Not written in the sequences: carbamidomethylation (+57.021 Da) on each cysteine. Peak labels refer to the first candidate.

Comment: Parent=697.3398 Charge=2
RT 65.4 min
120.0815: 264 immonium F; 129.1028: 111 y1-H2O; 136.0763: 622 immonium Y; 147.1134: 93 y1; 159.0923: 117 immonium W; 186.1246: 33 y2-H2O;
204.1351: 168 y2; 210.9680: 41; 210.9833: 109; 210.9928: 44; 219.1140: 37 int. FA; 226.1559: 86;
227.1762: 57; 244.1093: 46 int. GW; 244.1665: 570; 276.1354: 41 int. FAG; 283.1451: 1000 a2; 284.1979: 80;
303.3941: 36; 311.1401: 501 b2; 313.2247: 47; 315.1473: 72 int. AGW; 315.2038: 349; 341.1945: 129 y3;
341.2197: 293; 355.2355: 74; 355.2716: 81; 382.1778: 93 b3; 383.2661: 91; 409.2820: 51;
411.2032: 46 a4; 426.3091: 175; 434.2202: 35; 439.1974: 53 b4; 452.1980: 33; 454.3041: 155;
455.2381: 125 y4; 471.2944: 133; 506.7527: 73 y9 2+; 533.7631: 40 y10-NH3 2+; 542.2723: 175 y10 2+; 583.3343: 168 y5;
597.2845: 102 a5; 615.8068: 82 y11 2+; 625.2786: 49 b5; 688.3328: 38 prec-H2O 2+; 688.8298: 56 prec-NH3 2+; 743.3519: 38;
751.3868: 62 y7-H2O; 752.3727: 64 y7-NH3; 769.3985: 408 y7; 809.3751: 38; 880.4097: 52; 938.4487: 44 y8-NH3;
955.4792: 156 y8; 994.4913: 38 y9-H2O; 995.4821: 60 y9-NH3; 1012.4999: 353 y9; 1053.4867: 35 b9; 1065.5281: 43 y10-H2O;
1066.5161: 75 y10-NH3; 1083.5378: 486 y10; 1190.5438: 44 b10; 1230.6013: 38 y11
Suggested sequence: YFAGWADKNHGK - 99%
Modified residues: none; Intensity explained: 70%; Cleavages seen: 10 of 11; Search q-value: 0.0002; Measured neutral mass: 1392.665 Da

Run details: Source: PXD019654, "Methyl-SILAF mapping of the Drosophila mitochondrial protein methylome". Organism of origin: Drosophila melanogaster. Cleaved with trypsin. Ion dissociation was performed by HCD.